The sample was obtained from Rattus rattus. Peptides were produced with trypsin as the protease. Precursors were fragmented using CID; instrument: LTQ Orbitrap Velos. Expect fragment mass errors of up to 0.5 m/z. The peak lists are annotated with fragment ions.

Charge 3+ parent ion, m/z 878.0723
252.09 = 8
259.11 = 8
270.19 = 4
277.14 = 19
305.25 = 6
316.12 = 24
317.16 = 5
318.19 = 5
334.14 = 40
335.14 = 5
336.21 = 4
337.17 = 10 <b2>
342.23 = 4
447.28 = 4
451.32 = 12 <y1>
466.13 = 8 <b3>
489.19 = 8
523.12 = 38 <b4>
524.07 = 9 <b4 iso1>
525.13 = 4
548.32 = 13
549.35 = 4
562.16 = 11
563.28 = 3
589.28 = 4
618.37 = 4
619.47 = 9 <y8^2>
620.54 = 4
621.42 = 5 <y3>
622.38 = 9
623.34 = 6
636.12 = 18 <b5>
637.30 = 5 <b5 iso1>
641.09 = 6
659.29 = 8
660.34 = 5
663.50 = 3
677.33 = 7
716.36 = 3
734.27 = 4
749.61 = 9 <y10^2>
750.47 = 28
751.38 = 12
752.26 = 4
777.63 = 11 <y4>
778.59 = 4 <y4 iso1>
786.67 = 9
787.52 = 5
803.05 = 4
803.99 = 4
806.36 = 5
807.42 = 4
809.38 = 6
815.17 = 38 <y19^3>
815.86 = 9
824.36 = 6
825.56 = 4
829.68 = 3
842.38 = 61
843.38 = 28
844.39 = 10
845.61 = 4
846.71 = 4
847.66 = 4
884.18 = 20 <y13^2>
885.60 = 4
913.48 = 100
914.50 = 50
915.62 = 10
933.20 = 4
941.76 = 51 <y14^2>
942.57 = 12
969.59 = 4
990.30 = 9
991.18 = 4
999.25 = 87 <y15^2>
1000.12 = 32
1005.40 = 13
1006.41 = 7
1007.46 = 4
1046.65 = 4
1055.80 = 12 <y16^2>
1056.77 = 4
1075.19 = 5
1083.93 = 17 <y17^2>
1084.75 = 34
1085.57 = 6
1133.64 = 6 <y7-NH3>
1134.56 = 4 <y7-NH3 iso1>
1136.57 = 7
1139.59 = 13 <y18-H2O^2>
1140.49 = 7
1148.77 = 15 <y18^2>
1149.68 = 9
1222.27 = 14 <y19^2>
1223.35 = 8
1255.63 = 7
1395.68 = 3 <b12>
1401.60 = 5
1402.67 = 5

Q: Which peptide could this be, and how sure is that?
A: {"(ac)-M(ox)M(ox)EGLDDGPDFLSEEDRGLK(itraq8)": "99%"}

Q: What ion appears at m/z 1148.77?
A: The peak at m/z 1148.77 is y18^2: the last 18 residues (EGLDDGPDFLSEEDRGLK), charge 2+.